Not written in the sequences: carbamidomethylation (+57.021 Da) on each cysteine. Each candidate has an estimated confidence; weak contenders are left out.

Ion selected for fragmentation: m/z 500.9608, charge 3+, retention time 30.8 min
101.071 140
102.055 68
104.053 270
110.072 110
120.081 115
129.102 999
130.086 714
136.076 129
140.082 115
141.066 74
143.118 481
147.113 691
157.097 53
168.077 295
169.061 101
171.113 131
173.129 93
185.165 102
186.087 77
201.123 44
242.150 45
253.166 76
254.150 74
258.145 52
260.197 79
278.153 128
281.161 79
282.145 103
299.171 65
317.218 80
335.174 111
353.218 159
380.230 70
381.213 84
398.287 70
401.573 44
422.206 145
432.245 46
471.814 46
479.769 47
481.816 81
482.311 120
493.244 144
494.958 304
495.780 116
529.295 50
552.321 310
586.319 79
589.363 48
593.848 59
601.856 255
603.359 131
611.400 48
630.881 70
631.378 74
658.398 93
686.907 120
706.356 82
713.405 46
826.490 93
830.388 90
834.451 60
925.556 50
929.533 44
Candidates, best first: {"QGLVIRKGGVASGMK": "99%"}
Monoisotopic mass: 1499.8606 Da | Error: -0.0 ppm | Matched intensity: 73% | Protein match: Villin-1 (Vil1, Q62468) | Protein positions: 113-127 | Organism: Mus musculus | Observed mass: 1499.861 Da | Stretches of unproven order: G8-V10
Labelled peaks:
101.071 140 a1
102.055 68 ?
104.053 270 imm. M
110.072 110 ?
120.081 115 ?
129.102 999 y1-H2O
130.086 714 y1-NH3
136.076 129 ?
140.082 115 ?
141.066 74 ?
143.118 481 int(GL-CO)
147.113 691 y1
157.097 53 int(GV)
168.077 295 b2-H2O
169.061 101 b2-NH3
171.113 131 int(GL)
173.129 93 ?
185.165 102 ?
186.087 77 b2
201.123 44 ?
242.150 45 ?
253.166 76 ?
254.150 74 ?
258.145 52 int(VAS)
260.197 79 ?
278.153 128 y2
281.161 79 b3-H2O
282.145 103 b3-NH3
299.171 65 b3
317.218 80 ?
335.174 111 y3
353.218 159 ?
380.230 70 b4-H2O
381.213 84 b4-NH3
398.287 70 int(IRK)
401.573 44 y12^3
422.206 145 y4
432.245 46 ?
471.814 46 ?
479.769 47 ?
481.816 81 ?
482.311 120 ?
493.244 144 y5
494.958 304 precursor-H2O^3
495.780 116 y10^2
529.295 50 ?
552.321 310 y11^2
586.319 79 ?
589.363 48 ?
593.848 59 ?
601.856 255 y12^2
603.359 131 b13-H2O^2
611.400 48 ?
630.881 70 ?
631.378 74 ?
658.398 93 y13^2
686.907 120 y14^2
706.356 82 y8
713.405 46 ?
826.490 93 ?
830.388 90 ?
834.451 60 y9
925.556 50 ?
929.533 44 ?

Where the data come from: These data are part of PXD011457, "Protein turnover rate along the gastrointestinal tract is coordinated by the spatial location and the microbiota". Organism: Mus musculus. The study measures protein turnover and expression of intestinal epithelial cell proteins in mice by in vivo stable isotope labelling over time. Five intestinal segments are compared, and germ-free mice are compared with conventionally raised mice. Sample conditions: fraction: SAX fraction pH 11. Digestion protease: trypsin. Fragmentation was done with HCD.